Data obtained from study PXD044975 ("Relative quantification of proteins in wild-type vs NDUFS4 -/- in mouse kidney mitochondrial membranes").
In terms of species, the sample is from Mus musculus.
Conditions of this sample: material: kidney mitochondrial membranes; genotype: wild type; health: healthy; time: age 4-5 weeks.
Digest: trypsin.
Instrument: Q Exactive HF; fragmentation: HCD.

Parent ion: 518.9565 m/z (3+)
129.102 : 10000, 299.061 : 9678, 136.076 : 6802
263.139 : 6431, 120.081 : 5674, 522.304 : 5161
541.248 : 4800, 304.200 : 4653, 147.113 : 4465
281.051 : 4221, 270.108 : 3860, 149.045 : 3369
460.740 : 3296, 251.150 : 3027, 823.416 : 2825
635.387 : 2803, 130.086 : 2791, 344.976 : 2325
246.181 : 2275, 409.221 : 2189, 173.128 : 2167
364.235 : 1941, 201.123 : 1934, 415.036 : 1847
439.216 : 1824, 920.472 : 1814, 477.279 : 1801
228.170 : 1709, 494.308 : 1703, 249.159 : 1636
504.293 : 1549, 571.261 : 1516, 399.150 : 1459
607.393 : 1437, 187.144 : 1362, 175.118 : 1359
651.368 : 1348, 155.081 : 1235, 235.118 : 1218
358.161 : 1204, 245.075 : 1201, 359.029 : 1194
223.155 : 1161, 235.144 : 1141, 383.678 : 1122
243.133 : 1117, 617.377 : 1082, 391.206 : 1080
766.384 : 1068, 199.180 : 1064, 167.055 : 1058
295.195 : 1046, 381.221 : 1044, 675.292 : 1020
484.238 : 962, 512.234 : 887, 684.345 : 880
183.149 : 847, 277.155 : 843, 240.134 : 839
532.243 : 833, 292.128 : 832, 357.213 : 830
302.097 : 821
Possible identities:
#1 GTIHLLPGDELYVK	99%
Elemental formula: C72H115N17O21 | Theoretical neutral mass: 1553.8453 Da | Precursor mass error: +1.5 ppm | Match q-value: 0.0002 | Protein's organism: Mus musculus | Observed mass: 1553.848 Da | Peptide ends: one end was not made by the enzyme | Order not fixed by the main ion series: G1-H4, G8-D9, E10-Y12
Peaks accounted for:
y1-H2O: 129.102
y1-NH3: 130.086
imm(Y): 136.076
y1: 147.113
y2-H2O: 228.170
y2: 246.181
internal PGD: 270.108
internal GDE: 302.097
internal DEL: 358.161
internal IHL: 364.235
b4-H2O: 391.206
internal PGDE: 399.150
b4: 409.221
y8^2+: 460.740
a5: 494.308
b5-H2O: 504.293
internal PGDEL: 512.234
b5: 522.304
a6: 607.393
b6-H2O: 617.377
b6: 635.387
y5: 651.368
y7: 823.416
y8: 920.472